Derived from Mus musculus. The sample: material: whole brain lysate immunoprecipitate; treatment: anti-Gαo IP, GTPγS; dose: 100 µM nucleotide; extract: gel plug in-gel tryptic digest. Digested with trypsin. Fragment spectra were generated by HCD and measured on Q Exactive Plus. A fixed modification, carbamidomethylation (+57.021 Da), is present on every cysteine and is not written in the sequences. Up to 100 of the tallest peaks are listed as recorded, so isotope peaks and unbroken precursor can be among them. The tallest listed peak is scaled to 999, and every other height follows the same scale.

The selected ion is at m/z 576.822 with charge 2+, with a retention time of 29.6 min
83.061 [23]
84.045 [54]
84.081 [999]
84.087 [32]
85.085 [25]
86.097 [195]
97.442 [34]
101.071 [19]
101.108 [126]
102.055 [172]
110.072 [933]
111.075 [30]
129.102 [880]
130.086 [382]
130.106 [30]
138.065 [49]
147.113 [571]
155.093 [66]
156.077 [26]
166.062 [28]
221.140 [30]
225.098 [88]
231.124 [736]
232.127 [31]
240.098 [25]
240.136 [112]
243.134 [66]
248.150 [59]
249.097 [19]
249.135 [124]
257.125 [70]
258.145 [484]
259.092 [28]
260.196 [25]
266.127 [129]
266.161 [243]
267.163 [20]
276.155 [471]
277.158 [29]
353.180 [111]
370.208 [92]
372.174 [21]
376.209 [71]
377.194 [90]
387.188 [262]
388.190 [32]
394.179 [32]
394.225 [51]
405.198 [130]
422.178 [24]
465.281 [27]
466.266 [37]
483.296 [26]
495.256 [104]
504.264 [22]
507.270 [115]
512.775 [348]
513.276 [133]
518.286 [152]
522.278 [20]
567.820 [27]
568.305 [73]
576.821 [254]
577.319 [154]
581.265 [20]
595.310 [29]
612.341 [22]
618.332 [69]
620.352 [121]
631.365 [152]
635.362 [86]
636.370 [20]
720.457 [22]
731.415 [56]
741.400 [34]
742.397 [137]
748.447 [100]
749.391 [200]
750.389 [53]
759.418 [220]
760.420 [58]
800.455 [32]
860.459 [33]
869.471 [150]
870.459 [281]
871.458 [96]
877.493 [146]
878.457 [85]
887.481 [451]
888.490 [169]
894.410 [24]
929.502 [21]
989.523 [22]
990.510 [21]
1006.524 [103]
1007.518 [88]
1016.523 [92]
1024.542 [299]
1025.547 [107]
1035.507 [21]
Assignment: KHQQLLEEK, high, 99%
Modified residues: none
Share of listed intensity explained: 81%
Backbone bonds with an ion: 8 of 8
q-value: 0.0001
Protein's organism: Mus musculus
Neutral mass: 1151.629 Da
Order not fixed by the main ion series: none
Marked peaks: E-H2O immonium at 84.045, K-NH3 immonium at 84.081, K-NH3 immonium isotope at 85.085, L/I immonium at 86.097, Q immonium at 101.071, a1+ at 101.108, E immonium at 102.055, H immonium at 110.072, H immonium isotope at 111.075, y1-H2O+ at 129.102, y1-NH3+ at 130.086, y1-H2O+ isotope at 130.106, y1+ at 147.113, int(LE) at 243.134, b2-H2O+ at 248.150, b2-NH3+ at 249.135, int(QQ) at 257.125, y2-H2O+ at 258.145, int(EE) at 259.092, int(HQ) at 266.127, b2+ at 266.161, b2+ isotope at 267.163, y2+ at 276.155, y2+ isotope at 277.158, int(QQL) at 370.208, int(LEE) at 372.174, b3-H2O+ at 376.209, b3-NH3+ at 377.194, y3-H2O+ at 387.188, y3-H2O+ isotope at 388.190, y3+ at 405.198, int(QQLL) at 483.296, b8-NH3++ at 495.256, b4-H2O+ at 504.264, int(HQQL) at 507.270, y8++ at 512.775, y8++ isotope at 513.276, y4+ at 518.286, b4+ at 522.278, precursor-H2O++ at 567.820, precursor-NH3++ at 568.305, precursor++ at 576.821, precursor++ isotope at 577.319, b5-NH3+ at 618.332, y5+ at 631.365, b5+ at 635.362, b5+ isotope at 636.370, b6-NH3+ at 731.415, y6-NH3+ at 742.397, b6+ at 748.447, y6+ at 759.418, y6+ isotope at 760.420, b7-NH3+ at 860.459, y7-H2O+ at 869.471, y7-NH3+ at 870.459, y7-NH3+ isotope at 871.458, b7+ at 877.493, y7+ at 887.481, y7+ isotope at 888.490, b8+ at 1006.524, y8+ at 1024.542, y8+ isotope at 1025.547